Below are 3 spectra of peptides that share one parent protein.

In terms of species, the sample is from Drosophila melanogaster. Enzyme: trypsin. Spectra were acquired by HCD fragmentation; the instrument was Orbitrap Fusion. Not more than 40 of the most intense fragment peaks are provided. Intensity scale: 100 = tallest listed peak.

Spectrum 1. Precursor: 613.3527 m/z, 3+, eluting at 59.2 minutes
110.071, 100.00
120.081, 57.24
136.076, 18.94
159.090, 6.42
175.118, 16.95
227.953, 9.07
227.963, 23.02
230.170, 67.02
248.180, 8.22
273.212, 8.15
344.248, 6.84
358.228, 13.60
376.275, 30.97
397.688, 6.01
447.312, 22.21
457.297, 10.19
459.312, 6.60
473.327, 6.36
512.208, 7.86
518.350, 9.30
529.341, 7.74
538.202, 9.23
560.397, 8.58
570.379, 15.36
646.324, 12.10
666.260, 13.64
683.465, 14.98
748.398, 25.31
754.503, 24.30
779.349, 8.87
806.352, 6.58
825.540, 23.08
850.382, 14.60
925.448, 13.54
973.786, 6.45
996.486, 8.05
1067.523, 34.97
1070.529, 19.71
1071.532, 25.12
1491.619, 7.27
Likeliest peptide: [+229.1629]-QVLIAAHQPAYELR - high, 99%
What each peak is: 110.071: Imm-H, 230.170: tag ion, 1067.523: y9-NH3, 748.398: y6, 754.503: b5, 825.540: b6, 136.076: Imm-Y, 175.118: y1, 570.379: b3, 683.465: b4, 358.228: b1, 457.297: b2, 996.486: y8-NH3

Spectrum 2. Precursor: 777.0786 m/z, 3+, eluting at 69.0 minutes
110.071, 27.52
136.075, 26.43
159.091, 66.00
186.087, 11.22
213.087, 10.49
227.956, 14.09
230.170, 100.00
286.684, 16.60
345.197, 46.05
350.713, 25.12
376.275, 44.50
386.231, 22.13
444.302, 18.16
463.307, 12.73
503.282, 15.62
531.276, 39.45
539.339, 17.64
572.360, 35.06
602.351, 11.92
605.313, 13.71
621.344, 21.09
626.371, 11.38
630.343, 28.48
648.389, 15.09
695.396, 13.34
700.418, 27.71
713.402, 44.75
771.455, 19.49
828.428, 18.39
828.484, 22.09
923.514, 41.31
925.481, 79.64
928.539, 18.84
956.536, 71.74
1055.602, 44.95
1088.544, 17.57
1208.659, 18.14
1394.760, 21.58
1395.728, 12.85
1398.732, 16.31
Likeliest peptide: [+229.1629]-TLQQAGQVWYPDSSYK[+229.1629] - high, 99%
What each peak is: 230.170: tag ion, 925.481: y6, 956.536: b7, 159.091: Imm-W, 1055.602: b8, 713.402: y4, 376.275: y1, 572.360: b3, 700.418: b4, 136.075: Imm-Y, 828.484: b6, 771.455: b5, 928.539: a7, 828.428: y5, 444.302: b2, 539.339: y2, 1088.544: y7, 695.396: y4-H2O, 626.371: y3, 186.087: internal GQ, 213.087: internal PD

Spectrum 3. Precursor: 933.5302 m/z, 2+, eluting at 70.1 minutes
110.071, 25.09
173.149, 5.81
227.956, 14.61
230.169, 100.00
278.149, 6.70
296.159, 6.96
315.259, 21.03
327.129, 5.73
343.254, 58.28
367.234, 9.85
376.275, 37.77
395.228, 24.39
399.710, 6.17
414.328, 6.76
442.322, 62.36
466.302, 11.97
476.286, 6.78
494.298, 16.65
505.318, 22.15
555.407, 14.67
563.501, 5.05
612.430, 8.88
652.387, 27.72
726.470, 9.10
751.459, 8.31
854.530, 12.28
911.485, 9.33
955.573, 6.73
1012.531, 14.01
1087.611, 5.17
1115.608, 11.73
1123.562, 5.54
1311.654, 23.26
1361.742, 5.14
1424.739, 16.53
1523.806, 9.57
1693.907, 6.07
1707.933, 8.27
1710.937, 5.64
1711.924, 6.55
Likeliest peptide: [+229.1629]-IVIGNQTC[+57.0215]VFEK[+229.1629] - high, 99%
What each peak is: 230.169: tag ion, 442.322: b2, 343.254: b1, 376.275: y1, 652.387: y3, 1311.654: y9, 505.318: y2, 315.259: a1, 1424.739: y10, 555.407: b3, 1012.531: y6, 854.530: b6, 1115.608: b8, 1523.806: y11, 911.485: y5, 726.470: b5, 612.430: b4, 751.459: y4, 414.328: a2, 955.573: b7, 1123.562: y7-NH3, 1087.611: a8, 1361.742: b10

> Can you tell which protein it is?
Acetyl-CoA carboxylase, isoform A (Acc, A1Z784).